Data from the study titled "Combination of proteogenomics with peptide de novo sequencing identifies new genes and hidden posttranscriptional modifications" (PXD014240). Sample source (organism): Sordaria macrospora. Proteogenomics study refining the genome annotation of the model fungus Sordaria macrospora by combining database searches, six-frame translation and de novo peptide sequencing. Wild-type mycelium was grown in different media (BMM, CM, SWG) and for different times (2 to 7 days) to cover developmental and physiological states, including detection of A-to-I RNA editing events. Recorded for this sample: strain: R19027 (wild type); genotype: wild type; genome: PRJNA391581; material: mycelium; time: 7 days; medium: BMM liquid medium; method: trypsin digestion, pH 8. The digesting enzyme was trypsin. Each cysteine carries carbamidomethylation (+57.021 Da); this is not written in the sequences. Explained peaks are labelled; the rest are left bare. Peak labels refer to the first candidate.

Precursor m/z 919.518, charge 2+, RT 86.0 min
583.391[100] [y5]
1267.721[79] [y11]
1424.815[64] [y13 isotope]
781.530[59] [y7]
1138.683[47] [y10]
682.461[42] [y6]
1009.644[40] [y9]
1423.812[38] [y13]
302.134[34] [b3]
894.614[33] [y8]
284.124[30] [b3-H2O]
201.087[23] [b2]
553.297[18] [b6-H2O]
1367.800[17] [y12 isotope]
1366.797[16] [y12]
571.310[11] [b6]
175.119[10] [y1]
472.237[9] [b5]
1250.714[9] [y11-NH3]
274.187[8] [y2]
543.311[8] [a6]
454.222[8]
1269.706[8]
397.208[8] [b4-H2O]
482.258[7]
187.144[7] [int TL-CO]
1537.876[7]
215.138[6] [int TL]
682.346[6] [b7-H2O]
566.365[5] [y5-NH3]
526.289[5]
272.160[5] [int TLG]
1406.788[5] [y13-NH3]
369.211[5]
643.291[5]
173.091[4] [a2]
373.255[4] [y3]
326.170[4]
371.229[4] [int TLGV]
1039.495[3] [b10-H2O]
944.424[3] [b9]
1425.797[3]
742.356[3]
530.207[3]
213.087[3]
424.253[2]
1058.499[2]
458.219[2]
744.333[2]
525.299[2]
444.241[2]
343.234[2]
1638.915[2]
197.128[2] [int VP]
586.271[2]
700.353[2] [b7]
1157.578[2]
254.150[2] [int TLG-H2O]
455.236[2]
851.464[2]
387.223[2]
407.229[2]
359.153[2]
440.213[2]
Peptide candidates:
1. AETLGVEEDIVVPLVVR (confidence 99%)
Explained intensity: 89%
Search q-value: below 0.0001
Source protein: N-acetyltransferase domain-containing protein (SMACR_08145, A0A8S8ZEU4)
Location: 197-213
Taxon: Sordaria macrospora
Measured neutral mass: 1837.021 Da